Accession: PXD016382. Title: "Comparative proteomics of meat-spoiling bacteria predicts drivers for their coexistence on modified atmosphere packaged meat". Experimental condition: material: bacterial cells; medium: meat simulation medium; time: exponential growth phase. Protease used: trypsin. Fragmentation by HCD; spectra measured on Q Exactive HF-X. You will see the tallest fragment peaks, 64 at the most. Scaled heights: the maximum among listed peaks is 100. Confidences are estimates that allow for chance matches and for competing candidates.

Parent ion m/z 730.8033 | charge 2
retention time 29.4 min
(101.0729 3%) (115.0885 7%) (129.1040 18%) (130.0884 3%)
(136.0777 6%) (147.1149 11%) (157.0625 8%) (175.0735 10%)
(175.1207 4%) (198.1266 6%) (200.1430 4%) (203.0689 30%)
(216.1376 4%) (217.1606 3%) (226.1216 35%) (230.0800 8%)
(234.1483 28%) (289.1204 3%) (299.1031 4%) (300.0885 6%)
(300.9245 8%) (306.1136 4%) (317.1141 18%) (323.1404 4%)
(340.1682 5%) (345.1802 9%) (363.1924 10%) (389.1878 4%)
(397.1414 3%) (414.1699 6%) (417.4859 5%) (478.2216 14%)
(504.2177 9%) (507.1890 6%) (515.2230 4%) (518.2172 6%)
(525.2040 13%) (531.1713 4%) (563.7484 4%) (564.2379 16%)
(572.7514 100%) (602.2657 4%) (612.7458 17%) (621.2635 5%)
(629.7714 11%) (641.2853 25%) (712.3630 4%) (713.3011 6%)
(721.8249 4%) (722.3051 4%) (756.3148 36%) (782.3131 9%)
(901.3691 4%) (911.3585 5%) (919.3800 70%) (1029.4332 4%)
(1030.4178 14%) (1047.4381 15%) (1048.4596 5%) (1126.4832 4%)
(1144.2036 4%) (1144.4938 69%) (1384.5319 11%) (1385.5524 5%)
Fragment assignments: 147.1149 y1 | 234.1483 y2 | 363.1924 y3 | 478.2216 y4 | 641.2853 y5 | 756.3148 y6 | 919.3800 y7 | 1047.4381 y8 | 1144.4938 y9 | 572.7514 y9^2 | 629.7714 y10^2 | 203.0689 b2 | 317.1141 b3 | 414.1699 b4 | 129.1040 y1-H2O | 130.0884 y1-NH3 | 216.1376 y2-H2O | 345.1802 y3-H2O | 901.3691 y7-H2O | 1029.4332 y8-H2O | 1030.4178 y8-NH3 | 515.2230 y8-H2O^2 | 1126.4832 y9-H2O | 563.7484 y9-H2O^2 | 564.2379 y9-NH3^2 | 621.2635 y10-NH3^2 | 299.1031 b3-H2O | 300.0885 b3-NH3 | 397.1414 b4-NH3 | 525.2040 b5-NH3 | 175.0735 a2 | 289.1204 a3 | 198.1266 int PQ-CO | 226.1216 int PQ | 230.0800 int DN | 340.1682 int NPQ | 389.1878 int PQY | 504.2177 int PQYD | 782.3131 int PQYDYD | 101.0729 Q immonium | 136.0777 Y immonium
Best candidate: SDNPQYDYDESK (99%)
Chemical formula: C61H85N15O27
Monoisotopic mass: 1459.5739 Da
Precursor error: +12.4 ppm
Cleavages seen: 10 of 11
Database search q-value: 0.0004
Protein's organism: Carnobacterium maltaromaticum
Residues the ladder does not order: S1-D2